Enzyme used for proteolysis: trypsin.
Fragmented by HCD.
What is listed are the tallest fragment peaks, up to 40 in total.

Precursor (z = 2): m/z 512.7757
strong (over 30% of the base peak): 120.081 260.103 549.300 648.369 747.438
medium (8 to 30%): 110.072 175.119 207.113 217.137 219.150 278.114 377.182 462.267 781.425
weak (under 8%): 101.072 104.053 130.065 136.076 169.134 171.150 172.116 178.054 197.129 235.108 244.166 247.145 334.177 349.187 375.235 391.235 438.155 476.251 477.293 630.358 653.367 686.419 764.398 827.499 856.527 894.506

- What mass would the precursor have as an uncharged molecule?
  Take the m/z, subtract 1.00728, multiply what remains by 2, and you get 1023.537 Da.

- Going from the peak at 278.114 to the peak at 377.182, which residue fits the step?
  The spacing of 99.068 matches valine (V), whose residue mass is 99.068.

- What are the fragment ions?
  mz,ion
175.119,y1
375.235,y3
462.267,y4
549.300,y5
648.369,y6
747.438,y7
894.506,y8
278.114,b2
377.182,b3
476.251,b4
630.358,y6-H2O
260.103,b2-H2O
349.187,a3
219.150,int(FV-CO)
247.145,int(FV)
120.081,immonium F

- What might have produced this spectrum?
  {"[Carbamyl]-SFVVSSSLR": "almost certain"}

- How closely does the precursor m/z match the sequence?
  Error +1.9 ppm vs. calculated m/z 512.7747.

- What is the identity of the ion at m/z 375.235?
  m/z: 375.235 | Ion: y3 | Description: the last 3 residues (SLR), charge 1+

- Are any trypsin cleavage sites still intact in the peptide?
  None were missed.